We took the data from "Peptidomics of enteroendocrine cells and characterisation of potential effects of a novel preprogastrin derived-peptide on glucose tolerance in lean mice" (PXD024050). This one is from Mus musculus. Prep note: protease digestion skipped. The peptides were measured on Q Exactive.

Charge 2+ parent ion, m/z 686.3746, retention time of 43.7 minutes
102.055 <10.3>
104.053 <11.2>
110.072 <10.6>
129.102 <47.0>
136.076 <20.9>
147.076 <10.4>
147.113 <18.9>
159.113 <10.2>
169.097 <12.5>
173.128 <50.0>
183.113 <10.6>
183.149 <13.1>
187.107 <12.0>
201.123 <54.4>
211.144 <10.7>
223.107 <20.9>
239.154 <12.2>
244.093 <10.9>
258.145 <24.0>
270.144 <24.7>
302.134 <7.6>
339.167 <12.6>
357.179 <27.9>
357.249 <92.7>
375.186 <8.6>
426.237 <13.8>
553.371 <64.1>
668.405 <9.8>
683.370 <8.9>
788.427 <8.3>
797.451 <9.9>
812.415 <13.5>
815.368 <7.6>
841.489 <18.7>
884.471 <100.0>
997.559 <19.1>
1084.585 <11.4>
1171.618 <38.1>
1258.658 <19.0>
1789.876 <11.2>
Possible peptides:
1. ISSSISEDPVPIK, 99%
Molecular formula: C60H102N14O22
Theoretical neutral mass: 1370.7293 Da
Error: +3.9 ppm
Explained intensity: 70%
Bond coverage: 9 of 12
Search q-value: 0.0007
Species: Mus musculus
Fragment matches:
102.055 <10.3> = E immonium
104.053 <11.2> = ?
110.072 <10.6> = ?
129.102 <47.0> = y1-H2O
136.076 <20.9> = ?
147.076 <10.4> = ?
147.113 <18.9> = y1
159.113 <10.2> = ?
169.097 <12.5> = ?
173.128 <50.0> = a2
183.113 <10.6> = b2-H2O
183.149 <13.1> = PI-CO internal
187.107 <12.0> = ?
201.123 <54.4> = b2
211.144 <10.7> = PI internal
223.107 <20.9> = ?
239.154 <12.2> = ?
244.093 <10.9> = ?
258.145 <24.0> = ?
270.144 <24.7> = b3-H2O
302.134 <7.6> = ?
339.167 <12.6> = ?
357.179 <27.9> = b4-H2O
357.249 <92.7> = y3
375.186 <8.6> = b4
426.237 <13.8> = ?
553.371 <64.1> = y5
668.405 <9.8> = y6
683.370 <8.9> = ?
788.427 <8.3> = ?
797.451 <9.9> = ?
812.415 <13.5> = ?
815.368 <7.6> = ?
841.489 <18.7> = ?
884.471 <100.0> = y8
997.559 <19.1> = y9
1084.585 <11.4> = y10
1171.618 <38.1> = y11
1258.658 <19.0> = y12
1789.876 <11.2> = ?
Further peaks fit a co-eluting peptide: SLMNLEEKPAPAA, charge 2, m/z 685.85; its peaks: 258.145 [y3], 426.237 [y5], 683.370 [y7], 812.415 [y8]